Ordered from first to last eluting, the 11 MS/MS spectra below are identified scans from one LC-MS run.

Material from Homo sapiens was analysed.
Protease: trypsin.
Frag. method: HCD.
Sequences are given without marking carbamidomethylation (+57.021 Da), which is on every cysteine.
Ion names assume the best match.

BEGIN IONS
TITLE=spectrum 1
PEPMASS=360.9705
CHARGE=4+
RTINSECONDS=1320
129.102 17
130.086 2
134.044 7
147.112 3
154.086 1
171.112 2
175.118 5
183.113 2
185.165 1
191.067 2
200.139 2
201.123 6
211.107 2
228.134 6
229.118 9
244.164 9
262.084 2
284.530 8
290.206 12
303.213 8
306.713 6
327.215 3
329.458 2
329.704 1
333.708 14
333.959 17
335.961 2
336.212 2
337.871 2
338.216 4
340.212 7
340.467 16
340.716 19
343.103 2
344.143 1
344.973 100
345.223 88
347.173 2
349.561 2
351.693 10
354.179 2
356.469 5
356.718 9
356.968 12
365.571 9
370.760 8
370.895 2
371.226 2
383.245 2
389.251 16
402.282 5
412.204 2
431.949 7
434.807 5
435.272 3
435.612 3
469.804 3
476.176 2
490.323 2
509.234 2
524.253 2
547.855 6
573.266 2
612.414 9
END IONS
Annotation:
m/z 175.118: y1 +R
m/z 303.213: y2 +K
m/z 402.282: y3 +V
m/z 612.414: y5 +PL
m/z 306.713: y5²⁺
m/z 370.760: y6²⁺ +K
m/z 434.807: y7²⁺ +K
m/z 290.206: y7³⁺
m/z 547.855: y9²⁺ +PE
m/z 365.571: y9³⁺
m/z 389.251: y10³⁺ +A
m/z 431.949: y11³⁺ +K
m/z 347.173: b3 +M(+15.99)KA
m/z 573.266: b5 +PE
m/z 490.323: y8-H2O²⁺
m/z 344.973: parent-CH4SO⁴⁺
m/z 356.469: parent-H2O⁴⁺
m/z 356.718: parent-NH3⁴⁺
m/z 345.223: parent-CH4SO⁴⁺ isotope
m/z 356.968: parent-NH3⁴⁺ isotope
Putative peptide: M(+15.99)KAPEKKPLVKR
Match probability: 99%
Explained intensity: 60%
Order not shown by the fragments: P4-E5, P8-L9

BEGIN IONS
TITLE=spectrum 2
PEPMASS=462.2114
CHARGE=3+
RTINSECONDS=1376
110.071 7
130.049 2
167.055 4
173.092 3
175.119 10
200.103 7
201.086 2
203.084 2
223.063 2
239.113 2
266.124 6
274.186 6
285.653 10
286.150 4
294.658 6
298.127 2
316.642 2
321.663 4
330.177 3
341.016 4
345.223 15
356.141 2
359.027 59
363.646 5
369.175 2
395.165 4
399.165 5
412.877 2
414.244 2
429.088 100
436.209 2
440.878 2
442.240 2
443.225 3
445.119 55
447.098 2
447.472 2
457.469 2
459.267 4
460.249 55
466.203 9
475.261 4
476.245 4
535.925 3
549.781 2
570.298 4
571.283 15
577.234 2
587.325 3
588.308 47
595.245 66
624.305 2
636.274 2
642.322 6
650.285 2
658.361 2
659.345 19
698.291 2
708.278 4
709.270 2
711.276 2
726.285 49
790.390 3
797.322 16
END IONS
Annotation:
m/z 175.119: y1 +R
m/z 274.186: y2 +V
m/z 345.223: y3 +A
m/z 460.249: y4 +N(+0.98)
m/z 588.308: y5 +Q
m/z 294.658: y5²⁺
m/z 659.345: y6 +A
m/z 330.177: y6²⁺
m/z 790.390: y7 +M
m/z 266.124: b2 +HQ
m/z 395.165: b3 +E
m/z 466.203: b4 +A
m/z 595.245: b5 +E
m/z 298.127: b5²⁺
m/z 726.285: b6 +M
m/z 363.646: b6²⁺
m/z 797.322: b7 +A
m/z 399.165: b7²⁺
m/z 442.240: y4-H2O
m/z 443.225: y4-NH3
m/z 571.283: y5-NH3
m/z 642.322: y6-NH3
m/z 321.663: y6-NH3²⁺
m/z 577.234: b5-H2O
m/z 708.278: b6-H2O
m/z 698.291: a6
m/z 173.092: int EA-CO
m/z 200.103: int AQ
m/z 201.086: int EA
m/z 203.084: int MA
m/z 110.071: imm. H
Putative peptide: HQEAEMAQN(+0.98)AVR
Match probability: 98%
Explained intensity: 57%
Order not shown by the fragments: H1-Q2

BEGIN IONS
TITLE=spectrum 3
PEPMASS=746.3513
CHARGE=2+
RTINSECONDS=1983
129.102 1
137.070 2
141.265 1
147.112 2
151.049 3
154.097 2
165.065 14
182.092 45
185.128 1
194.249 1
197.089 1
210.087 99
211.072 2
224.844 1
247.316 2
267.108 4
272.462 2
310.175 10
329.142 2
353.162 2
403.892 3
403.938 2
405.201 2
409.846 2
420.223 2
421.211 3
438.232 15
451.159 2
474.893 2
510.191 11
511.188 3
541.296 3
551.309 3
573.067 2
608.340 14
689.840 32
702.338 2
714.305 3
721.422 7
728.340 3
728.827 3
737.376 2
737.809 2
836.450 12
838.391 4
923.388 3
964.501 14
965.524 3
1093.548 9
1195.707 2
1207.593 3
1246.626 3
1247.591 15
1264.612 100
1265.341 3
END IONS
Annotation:
m/z 147.112: y1 +K
m/z 310.175: y2 +Y
m/z 438.232: y3 +Q
m/z 608.340: y5 +GI
m/z 721.422: y6 +L
m/z 836.450: y7 +D
m/z 964.501: y8 +Q
m/z 1093.548: y9 +E
m/z 1207.593: y10 +N
m/z 1264.612: y11 +G
m/z 129.102: y1-H2O
m/z 420.223: y3-H2O
m/z 421.211: y3-NH3
m/z 1247.591: y11-NH3
m/z 210.087: b2-H2O
m/z 211.072: b2-NH3
m/z 267.108: b3-H2O
m/z 510.191: b5-H2O
m/z 923.388: b9-H2O
Putative peptide: (+42.01)-NAGNEQDLGIQYK
Match probability: 99%
Explained intensity: 66%
Order not shown by the fragments: N1-A2, G9-I10

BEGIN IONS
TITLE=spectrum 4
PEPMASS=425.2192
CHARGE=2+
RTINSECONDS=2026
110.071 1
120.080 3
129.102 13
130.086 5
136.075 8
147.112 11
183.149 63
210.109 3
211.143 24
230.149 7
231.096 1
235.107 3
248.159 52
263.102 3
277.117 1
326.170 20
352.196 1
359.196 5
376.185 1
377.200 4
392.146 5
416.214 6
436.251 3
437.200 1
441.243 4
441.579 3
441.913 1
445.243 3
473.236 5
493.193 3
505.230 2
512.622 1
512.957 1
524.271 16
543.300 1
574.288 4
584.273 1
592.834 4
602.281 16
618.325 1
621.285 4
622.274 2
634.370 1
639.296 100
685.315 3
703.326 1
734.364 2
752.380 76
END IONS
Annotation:
m/z 147.112: y1 +K
m/z 248.159: y2 +T
m/z 377.200: y3 +E
m/z 524.271: y4 +F
m/z 639.296: y5 +D
m/z 752.380: y6 +L
m/z 211.143: b2 +PL
m/z 326.170: b3 +D
m/z 473.236: b4 +F
m/z 602.281: b5 +E
m/z 703.326: b6 +T
m/z 129.102: y1-H2O
m/z 130.086: y1-NH3
m/z 230.149: y2-H2O
m/z 621.285: y5-H2O
m/z 622.274: y5-NH3
m/z 734.364: y6-H2O
m/z 584.273: b5-H2O
m/z 685.315: b6-H2O
m/z 183.149: a2
m/z 445.243: a4
m/z 574.288: a5
m/z 416.214: parent-H2O²⁺
m/z 231.096: int ET
m/z 235.107: int DF-CO
m/z 263.102: int DF
m/z 277.117: int FE
m/z 376.185: int LDF
m/z 392.146: int DFE
m/z 493.193: int DFET
m/z 505.230: int LDFE
m/z 120.080: imm. F
Putative peptide: PLDFETK
Match probability: 99%
Explained intensity: 92%
Order not shown by the fragments: none

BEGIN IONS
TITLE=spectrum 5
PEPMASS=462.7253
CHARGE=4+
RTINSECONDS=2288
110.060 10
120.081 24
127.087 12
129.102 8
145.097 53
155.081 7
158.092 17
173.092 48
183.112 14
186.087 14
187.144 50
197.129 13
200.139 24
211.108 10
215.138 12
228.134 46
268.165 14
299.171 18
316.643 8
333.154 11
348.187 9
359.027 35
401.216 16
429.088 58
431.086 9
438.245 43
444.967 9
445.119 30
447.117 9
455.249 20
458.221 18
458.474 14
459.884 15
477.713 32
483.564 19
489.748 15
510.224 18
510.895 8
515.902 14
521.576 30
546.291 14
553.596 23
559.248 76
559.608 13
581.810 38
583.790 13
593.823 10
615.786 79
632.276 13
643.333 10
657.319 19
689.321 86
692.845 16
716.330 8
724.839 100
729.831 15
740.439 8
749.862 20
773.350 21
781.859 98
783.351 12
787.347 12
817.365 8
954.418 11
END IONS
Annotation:
m/z 348.187: y3 +SNK
m/z 817.365: y7
m/z 954.418: y8 +H
m/z 477.713: y8²⁺
m/z 559.248: y9²⁺ +Y
m/z 615.786: y10²⁺ +L
m/z 689.321: y11²⁺ +F
m/z 459.884: y11³⁺
m/z 724.839: y12²⁺ +A
m/z 483.564: y12³⁺
m/z 781.859: y13²⁺ +N
m/z 521.576: y13³⁺
m/z 444.967: y15⁴⁺ +TL
m/z 173.092: b2 +AT
m/z 129.102: y1-H2O
m/z 583.790: y10-CH4SO²⁺
m/z 657.319: y11-CH4SO²⁺
m/z 692.845: y12-CH4SO²⁺
m/z 716.330: y12-NH3²⁺
m/z 749.862: y13-CH4SO²⁺
m/z 773.350: y13-NH3²⁺
m/z 155.081: b2-H2O
m/z 268.165: b3-H2O
m/z 145.097: a2
m/z 458.221: parent-H2O⁴⁺
m/z 458.474: parent-NH3⁴⁺
m/z 158.092: int NA-CO
m/z 186.087: int NA
m/z 187.144: int TL-CO
m/z 197.129: int TL-H2O
m/z 200.139: int LN-CO
m/z 215.138: int TL
m/z 228.134: int LN
m/z 299.171: int LNA
m/z 333.154: int NAF
m/z 120.081: imm. F
Putative peptide: ATLNAFLYHM(+15.99)GQHSNK
Match probability: 99%
Explained intensity: 68%
Order not shown by the fragments: M10-H13, S14-K16

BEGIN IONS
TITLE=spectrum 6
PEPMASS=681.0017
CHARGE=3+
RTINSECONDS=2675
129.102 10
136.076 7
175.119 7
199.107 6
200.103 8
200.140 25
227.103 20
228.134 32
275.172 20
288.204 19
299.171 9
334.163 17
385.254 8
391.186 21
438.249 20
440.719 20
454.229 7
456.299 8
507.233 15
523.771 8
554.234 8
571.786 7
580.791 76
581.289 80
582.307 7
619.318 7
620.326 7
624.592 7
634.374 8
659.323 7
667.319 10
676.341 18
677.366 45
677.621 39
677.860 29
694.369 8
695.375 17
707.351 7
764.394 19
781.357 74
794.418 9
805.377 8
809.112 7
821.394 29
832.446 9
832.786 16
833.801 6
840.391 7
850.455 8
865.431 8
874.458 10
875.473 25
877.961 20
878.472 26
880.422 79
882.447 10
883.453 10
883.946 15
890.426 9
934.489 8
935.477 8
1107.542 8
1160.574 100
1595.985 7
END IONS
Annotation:
m/z 175.119: y1 +R
m/z 507.233: y4 +NMS
m/z 620.326: y5 +I
m/z 707.351: y6 +S
m/z 821.394: y7 +N
m/z 934.489: y8 +L
m/z 1160.574: y10 +PE
m/z 580.791: y10²⁺
m/z 554.234: b5
m/z 667.319: b6 +L
m/z 334.163: b6²⁺
m/z 781.357: b7 +N
m/z 391.186: b7²⁺
m/z 880.422: b8 +V
m/z 440.719: b8²⁺
m/z 571.786: y10-H2O²⁺
m/z 199.107: int PE-CO
m/z 200.140: int NL-CO
m/z 227.103: int PE
m/z 228.134: int NL
m/z 454.229: int PELN
m/z 581.289: y10²⁺ isotope
Putative peptide: HQSSNLNVPELNSINMSR via the M+1 peak
Match probability: 90%
Explained intensity: 54%
Order not shown by the fragments: H1-N5, P9-E10, N15-S17

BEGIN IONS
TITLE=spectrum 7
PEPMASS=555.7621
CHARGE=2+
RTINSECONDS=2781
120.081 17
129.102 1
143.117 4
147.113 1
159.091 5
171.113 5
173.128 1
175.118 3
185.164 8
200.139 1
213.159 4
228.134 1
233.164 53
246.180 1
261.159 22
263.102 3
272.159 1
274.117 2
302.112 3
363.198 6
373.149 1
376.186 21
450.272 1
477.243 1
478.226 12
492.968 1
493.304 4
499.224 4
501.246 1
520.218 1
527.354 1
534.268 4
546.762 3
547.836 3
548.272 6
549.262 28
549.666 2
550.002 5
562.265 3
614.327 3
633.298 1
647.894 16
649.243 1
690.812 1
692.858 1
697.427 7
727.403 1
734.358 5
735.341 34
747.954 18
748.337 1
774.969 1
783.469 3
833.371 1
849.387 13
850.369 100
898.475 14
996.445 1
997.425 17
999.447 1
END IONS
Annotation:
m/z 175.118: y1 +R
m/z 363.198: y3 +TS
m/z 478.226: y4 +N(+0.98)
m/z 549.262: y5 +A
m/z 735.341: y6 +W
m/z 850.369: y7 +D
m/z 997.425: y8 +F
m/z 499.224: y8²⁺
m/z 261.159: b2 +LF
m/z 376.186: b3 +D
m/z 562.265: b4 +W
m/z 633.298: b5 +A
m/z 748.337: b6 +N(+0.98)
m/z 849.387: b7 +T
m/z 233.164: a2
m/z 534.268: a4
m/z 546.762: parent-H2O²⁺
m/z 263.102: int FD
m/z 274.117: int DW-CO
m/z 302.112: int DW
m/z 373.149: int DWA
m/z 520.218: int FDWA
m/z 120.081: imm. F
m/z 159.091: imm. W
Putative peptide: LFDWAN(+0.98)TSR
Match probability: 99%
Explained intensity: 73%
Order not shown by the fragments: none

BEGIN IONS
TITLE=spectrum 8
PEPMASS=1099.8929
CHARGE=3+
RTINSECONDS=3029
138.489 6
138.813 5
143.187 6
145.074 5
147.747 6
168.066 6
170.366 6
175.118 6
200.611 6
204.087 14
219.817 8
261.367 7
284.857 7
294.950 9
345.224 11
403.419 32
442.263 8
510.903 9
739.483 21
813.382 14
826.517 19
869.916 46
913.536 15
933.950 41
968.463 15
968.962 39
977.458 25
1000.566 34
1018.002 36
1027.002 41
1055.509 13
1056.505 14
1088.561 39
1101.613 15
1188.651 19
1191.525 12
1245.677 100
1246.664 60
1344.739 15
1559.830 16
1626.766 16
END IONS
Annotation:
m/z 175.118: y1 +R
m/z 345.224: y3 +GI
m/z 739.483: y7
m/z 826.517: y8 +S
m/z 913.536: y9 +S
m/z 1000.566: y10 +S
m/z 1101.613: y11 +T
m/z 1188.651: y12 +S
m/z 1245.677: y13 +G
m/z 1344.739: y14 +V
m/z 1559.830: y16 +QS
m/z 813.382: b15²⁺
m/z 869.916: b16²⁺ +I
m/z 933.950: b17²⁺ +Q
m/z 977.458: b18²⁺ +S
m/z 1027.002: b19²⁺ +V
m/z 1055.509: b20²⁺ +G
m/z 968.463: b18-H2O²⁺
m/z 968.962: b18-NH3²⁺
m/z 1018.002: b19-H2O²⁺
m/z 442.263: int IIQS
Putative peptide: SHPSLSTTNQQM(+15.99)SPIIQSVGSTSSSPALLGIR
Match probability: 90%
Explained intensity: 67%
Order not shown by the fragments: S1-I15, P26-L29, G30-I31

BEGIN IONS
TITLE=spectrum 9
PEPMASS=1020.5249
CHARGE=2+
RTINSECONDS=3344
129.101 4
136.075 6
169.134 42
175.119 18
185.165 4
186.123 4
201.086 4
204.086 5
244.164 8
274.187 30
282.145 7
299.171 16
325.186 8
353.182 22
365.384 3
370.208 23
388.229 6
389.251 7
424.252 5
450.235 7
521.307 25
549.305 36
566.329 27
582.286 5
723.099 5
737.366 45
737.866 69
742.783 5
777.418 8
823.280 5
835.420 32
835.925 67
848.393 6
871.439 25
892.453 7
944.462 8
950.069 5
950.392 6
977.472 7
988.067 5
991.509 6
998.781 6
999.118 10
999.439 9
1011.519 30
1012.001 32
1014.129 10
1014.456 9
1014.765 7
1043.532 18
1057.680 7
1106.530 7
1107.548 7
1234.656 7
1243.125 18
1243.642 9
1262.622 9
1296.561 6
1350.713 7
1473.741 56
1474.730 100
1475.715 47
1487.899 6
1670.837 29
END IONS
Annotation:
m/z 175.119: y1 +R
m/z 274.187: y2 +V
m/z 388.229: y3 +N
m/z 777.418: y6 +EFI
m/z 892.453: y7 +D
m/z 991.509: y8 +V
m/z 1106.530: y9 +D
m/z 1262.622: y11 +GV
m/z 1474.730: y13 +PN(+0.98)
m/z 737.866: y13²⁺
m/z 1670.837: y15 +PV
m/z 835.925: y15²⁺
m/z 871.439: y16²⁺ +A
m/z 299.171: b3 +QGL
m/z 370.208: b4 +A
m/z 566.329: b6 +PV
m/z 835.420: b9 +PN(+0.98)G
m/z 282.145: b3-NH3
m/z 353.182: b4-NH3
m/z 450.235: b5-NH3
m/z 549.305: b6-NH3
m/z 1011.519: parent-H2O²⁺
m/z 1012.001: parent-NH3²⁺
Putative peptide: QGLAPVPN(+0.98)GVDVDEFINVR
Match probability: 99%
Explained intensity: 57%
Order not shown by the fragments: Q1-L3, P5-V6, P7-N8, E14-I16

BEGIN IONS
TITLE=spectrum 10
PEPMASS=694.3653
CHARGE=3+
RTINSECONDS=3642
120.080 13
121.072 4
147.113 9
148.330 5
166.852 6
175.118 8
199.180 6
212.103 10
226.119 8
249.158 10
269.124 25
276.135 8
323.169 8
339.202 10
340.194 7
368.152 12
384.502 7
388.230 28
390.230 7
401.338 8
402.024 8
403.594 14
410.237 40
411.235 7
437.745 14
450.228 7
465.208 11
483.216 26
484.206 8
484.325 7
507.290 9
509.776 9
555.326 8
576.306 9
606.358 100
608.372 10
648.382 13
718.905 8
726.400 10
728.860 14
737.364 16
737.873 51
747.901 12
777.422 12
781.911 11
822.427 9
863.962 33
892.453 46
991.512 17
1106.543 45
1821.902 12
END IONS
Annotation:
m/z 175.118: y1 +R
m/z 388.230: y3 +NV
m/z 648.382: y5 +FI
m/z 777.422: y6 +E
m/z 892.453: y7 +D
m/z 991.512: y8 +V
m/z 1106.543: y9 +D
m/z 737.364: y13²⁺
m/z 728.860: y13-NH3²⁺
m/z 323.169: b3-H2O
m/z 269.124: int PNG
m/z 339.202: int GLAP
m/z 483.216: int PNGVD
m/z 120.080: imm. F
Putative peptide: (+42.01)-QGLAPVPNGVDVDEFINVR
Match probability: 90%
Explained intensity: 35%
Order not shown by the fragments: Q1-V6, P7-V10, F15-I16, N17-V18

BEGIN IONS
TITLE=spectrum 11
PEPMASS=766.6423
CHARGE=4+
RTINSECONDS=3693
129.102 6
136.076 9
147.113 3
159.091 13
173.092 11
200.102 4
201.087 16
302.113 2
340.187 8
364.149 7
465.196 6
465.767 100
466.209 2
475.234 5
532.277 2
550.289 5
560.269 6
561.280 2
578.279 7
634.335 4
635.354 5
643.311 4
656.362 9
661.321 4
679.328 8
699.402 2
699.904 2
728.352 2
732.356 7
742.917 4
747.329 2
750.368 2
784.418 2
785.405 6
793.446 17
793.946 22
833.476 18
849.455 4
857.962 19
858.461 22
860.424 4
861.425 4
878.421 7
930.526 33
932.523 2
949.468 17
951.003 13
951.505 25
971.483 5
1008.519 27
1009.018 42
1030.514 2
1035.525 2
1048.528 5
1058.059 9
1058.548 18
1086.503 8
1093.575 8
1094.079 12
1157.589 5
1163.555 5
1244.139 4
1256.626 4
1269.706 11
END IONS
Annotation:
m/z 147.113: y1 +K
m/z 833.476: y7
m/z 930.526: y8 +P
m/z 465.767: y8²⁺
m/z 1269.706: y11 +PLE
m/z 635.354: y11²⁺
m/z 699.402: y12²⁺ +K
m/z 742.917: y13²⁺ +S
m/z 793.446: y14²⁺ +T
m/z 857.962: y15²⁺ +E
m/z 951.003: y16²⁺ +W
m/z 634.335: y16³⁺
m/z 1008.519: y17²⁺ +D
m/z 1058.059: y18²⁺ +V
m/z 1093.575: y19²⁺ +A
m/z 1157.589: y20²⁺ +Q
m/z 201.087: b2 +AE
m/z 364.149: b3 +Y
m/z 465.196: b4 +T
m/z 578.279: b5 +L
m/z 679.328: b6 +T
m/z 750.368: b7 +A
m/z 878.421: b8 +Q
m/z 949.468: b9 +A
m/z 1048.528: b10 +V
m/z 1163.555: b11 +D
m/z 129.102: y1-H2O
m/z 849.455: y15-NH3²⁺
m/z 560.269: b5-H2O
m/z 661.321: b6-H2O
m/z 732.356: b7-H2O
m/z 860.424: b8-H2O
m/z 1030.514: b10-H2O
m/z 173.092: a2
m/z 550.289: a5
m/z 200.102: int AQ
m/z 302.113: int DW
m/z 340.187: int PLE
m/z 136.076: imm. Y
m/z 159.091: imm. W
m/z 699.904: y12²⁺ isotope
m/z 793.946: y14²⁺ isotope
m/z 858.461: y15²⁺ isotope
m/z 861.425: b8-H2O isotope
m/z 951.505: y16²⁺ isotope
m/z 1009.018: y17²⁺ isotope
m/z 1094.079: y19²⁺ isotope
Putative peptide: AEYTLTAQAVDWETSKPLEPPSEFIIK
Match probability: 99%
Explained intensity: 88%
Order not shown by the fragments: A1-E2, P17-E19, P21-I26